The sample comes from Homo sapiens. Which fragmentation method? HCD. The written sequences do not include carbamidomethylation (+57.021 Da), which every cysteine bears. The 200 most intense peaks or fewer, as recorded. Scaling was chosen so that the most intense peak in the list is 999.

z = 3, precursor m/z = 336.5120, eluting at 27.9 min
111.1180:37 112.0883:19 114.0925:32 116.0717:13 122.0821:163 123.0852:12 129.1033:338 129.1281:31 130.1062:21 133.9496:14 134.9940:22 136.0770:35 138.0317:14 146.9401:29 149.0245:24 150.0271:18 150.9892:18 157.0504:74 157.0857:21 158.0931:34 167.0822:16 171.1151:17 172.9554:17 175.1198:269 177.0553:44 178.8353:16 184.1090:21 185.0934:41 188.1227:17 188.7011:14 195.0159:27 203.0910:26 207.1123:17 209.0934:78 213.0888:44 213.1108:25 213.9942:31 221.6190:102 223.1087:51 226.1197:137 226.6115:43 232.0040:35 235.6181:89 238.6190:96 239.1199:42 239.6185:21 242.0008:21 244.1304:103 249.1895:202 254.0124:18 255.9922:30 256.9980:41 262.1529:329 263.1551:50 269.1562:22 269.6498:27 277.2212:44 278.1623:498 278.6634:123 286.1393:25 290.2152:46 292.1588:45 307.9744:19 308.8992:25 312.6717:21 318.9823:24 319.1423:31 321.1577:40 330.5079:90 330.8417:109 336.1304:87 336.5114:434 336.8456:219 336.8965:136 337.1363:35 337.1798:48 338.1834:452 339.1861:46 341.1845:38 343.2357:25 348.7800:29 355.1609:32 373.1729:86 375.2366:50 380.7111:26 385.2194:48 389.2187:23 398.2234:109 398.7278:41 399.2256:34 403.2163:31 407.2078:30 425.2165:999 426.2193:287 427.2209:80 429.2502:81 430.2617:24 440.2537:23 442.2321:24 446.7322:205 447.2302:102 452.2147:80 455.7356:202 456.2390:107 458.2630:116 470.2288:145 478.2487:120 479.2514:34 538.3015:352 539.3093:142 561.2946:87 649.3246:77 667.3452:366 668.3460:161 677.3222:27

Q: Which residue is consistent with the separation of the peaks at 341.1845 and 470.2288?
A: Delta = 129.0443; match: glutamate (E) (residue mass 129.0426).

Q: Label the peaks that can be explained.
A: 175.1198 = y1 +R; 338.1834 = y2 +Y; 425.2165 = y3 +S; 213.1108 = y3++; 538.3015 = y4 +L; 269.6498 = y4++; 667.3452 = y5 +E; 398.2234 = y6++ +K; 455.7356 = y7++ +D; 213.0888 = b2 +PD; 341.1845 = b3 +K; 470.2288 = b4 +E; 235.6181 = b4++; 292.1588 = b5++ +L; 158.0931 = y1-NH3; 321.1577 = y2-NH3; 407.2078 = y3-H2O; 649.3246 = y5-H2O; 389.2187 = y6-H2O++; 446.7322 = y7-H2O++; 452.2147 = b4-H2O; 226.6115 = b4-H2O++; 185.0934 = a2; 442.2321 = a4; 330.5079 = parent-H2O+++; 330.8417 = parent-NH3+++; 336.5114 = parent+++; 244.1304 = internal-DK; 355.1609 = internal-DKE-H2O; 373.1729 = internal-DKE; 458.2630 = internal-KELS; 112.0883 = imm(R-NH3); 136.0770 = imm(Y); 336.8456 = parent+++ 13C; 337.1798 = parent+++ 13C2; 339.1861 = y2 13C; 398.7278 = y6++ 13C; 399.2256 = y6++ 13C2; 426.2193 = y3 13C; 427.2209 = y3 13C2; 447.2302 = y7-H2O++ 13C; 456.2390 = y7++ 13C; 539.3093 = y4 13C; 668.3460 = y5 13C

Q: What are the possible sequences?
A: PDKELSYR
Confidence: 0.99

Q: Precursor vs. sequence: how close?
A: The error is +5.8 ppm, given a calculated m/z of 336.5101.

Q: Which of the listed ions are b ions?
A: b2, b3, b4 and b5.